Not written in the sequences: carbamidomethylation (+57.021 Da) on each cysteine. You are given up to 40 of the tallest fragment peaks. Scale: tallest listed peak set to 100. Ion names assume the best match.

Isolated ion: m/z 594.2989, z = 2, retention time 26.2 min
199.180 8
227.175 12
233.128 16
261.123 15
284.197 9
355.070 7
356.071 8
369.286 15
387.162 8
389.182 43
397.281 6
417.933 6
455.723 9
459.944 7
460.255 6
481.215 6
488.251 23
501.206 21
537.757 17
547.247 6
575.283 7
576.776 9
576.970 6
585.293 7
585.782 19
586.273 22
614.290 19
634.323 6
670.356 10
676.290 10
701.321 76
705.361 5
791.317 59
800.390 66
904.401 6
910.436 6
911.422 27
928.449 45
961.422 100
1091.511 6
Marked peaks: 547.247 (y4) | 676.290 (y5) | 791.317 (y6) | 904.401 (y7) | 961.422 (y8) | 481.215 (y8(2+)) | 537.757 (y9(2+)) | 227.175 (b2) | 284.197 (b3) | 397.281 (b4) | 199.180 (a2) | 369.286 (a4) | 585.293 (parent-H2O(2+)) | 585.782 (parent-NH3(2+))
Putative peptide: ILGIDEENER - 99%
Modified residues: none
Theoretical neutral mass: 1186.5830 Da
Precursor error: +0.2 ppm
Explained intensity: 37%
Bond coverage: 6 of 9
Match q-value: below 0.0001
Protein match: Small ribosomal subunit protein bS1 (rpsA, Q99U14)
Residues: 333-342
Protein's organism: Staphylococcus aureus
Measured neutral mass: 1186.583 Da

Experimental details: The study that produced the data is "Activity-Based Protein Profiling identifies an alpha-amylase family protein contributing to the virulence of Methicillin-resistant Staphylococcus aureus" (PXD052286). The sample was sourced from Staphylococcus aureus. The proteins underwent trypsin digestion. Measured on LTQ Orbitrap (CID).